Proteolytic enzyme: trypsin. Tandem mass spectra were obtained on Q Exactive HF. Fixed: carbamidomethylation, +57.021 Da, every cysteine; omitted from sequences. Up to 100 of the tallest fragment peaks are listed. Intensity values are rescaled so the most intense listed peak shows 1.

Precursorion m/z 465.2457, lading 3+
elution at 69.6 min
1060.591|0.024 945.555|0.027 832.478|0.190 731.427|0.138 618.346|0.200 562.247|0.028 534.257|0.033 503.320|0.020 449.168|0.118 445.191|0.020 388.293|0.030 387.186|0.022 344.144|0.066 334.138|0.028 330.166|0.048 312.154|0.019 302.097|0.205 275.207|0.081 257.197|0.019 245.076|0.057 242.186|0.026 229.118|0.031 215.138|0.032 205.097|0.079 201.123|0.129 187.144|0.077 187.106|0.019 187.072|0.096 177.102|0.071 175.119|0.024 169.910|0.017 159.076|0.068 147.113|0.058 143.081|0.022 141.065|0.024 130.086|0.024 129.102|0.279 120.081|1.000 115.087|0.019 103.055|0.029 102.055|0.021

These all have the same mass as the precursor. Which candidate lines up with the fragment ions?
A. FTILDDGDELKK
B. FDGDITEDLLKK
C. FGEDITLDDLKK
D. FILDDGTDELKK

Answer: C
Series b and y, matched ions: 3 for A, 3 for B, 13 for C and 3 for D.

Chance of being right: 0.99
Assignments: 147.113 is y1+, 275.207 is y2+, 388.293 is y3+, 503.320 is y4+, 618.346 is y5+, 731.427 is y6+, 832.478 is y7+, 945.555 is y8+, 1060.591 is y9+, 205.097 is b2+, 334.138 is b3+, 449.168 is b4+, 562.247 is b5+, 129.102 is y1-H2O+, 130.086 is y1-NH3+, 257.197 is y2-H2O+, 177.102 is a2+, 534.257 is a5+, 159.076 is GE-CO internal, 187.072 is GE internal, 187.144 is IT-CO internal, 201.123 is DI-CO internal, 215.138 is IT internal, 229.118 is DI internal, 242.186 is LK internal, 245.076 is ED internal, 302.097 is GED internal, 312.154 is DIT-H2O internal, 330.166 is DIT internal, 344.144 is LDD internal, 445.191 is TLDD internal, 102.055 is immonium E, 120.081 is immonium F